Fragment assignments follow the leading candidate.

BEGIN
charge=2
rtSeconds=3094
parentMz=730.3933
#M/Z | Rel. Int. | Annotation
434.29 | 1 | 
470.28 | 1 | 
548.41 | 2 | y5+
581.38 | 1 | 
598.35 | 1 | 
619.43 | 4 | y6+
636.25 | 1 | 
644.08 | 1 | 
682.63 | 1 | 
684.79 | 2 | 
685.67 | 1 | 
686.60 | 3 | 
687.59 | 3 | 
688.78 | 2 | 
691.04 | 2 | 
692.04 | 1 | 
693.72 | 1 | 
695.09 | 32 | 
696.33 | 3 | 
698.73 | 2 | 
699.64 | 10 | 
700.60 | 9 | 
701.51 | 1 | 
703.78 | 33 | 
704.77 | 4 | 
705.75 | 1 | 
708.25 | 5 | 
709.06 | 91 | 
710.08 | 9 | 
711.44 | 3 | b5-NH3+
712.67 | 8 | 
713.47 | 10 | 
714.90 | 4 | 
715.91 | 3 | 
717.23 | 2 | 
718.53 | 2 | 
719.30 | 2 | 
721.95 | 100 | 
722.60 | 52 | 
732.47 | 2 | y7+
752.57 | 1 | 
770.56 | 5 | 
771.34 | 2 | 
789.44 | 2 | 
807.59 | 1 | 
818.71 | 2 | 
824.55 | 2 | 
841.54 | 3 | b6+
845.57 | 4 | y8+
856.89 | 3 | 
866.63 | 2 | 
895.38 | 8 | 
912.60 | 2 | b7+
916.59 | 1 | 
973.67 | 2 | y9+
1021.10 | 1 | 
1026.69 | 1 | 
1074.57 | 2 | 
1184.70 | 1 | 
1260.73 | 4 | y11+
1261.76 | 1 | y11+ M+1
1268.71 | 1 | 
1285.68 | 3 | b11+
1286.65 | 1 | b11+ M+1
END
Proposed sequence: (+43.01)-RWTQLLANSATR, 85%
Formula: C62H102N22O19 | Theoretical neutral mass: 1458.7692 Da | Intensity explained: 7% | Bonds covered: 7 of 11 | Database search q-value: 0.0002 | Organism: Mus musculus | Order not fixed by the main ion series: W2-T3, N8-T11

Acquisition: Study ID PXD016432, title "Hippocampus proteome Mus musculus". The sample is from Mus musculus. For digestion, trypsin was used. MS instrument: Orbitrap Fusion ETD | fragmentation: CID. The fragment scans are low resolution (about ±0.5 m/z).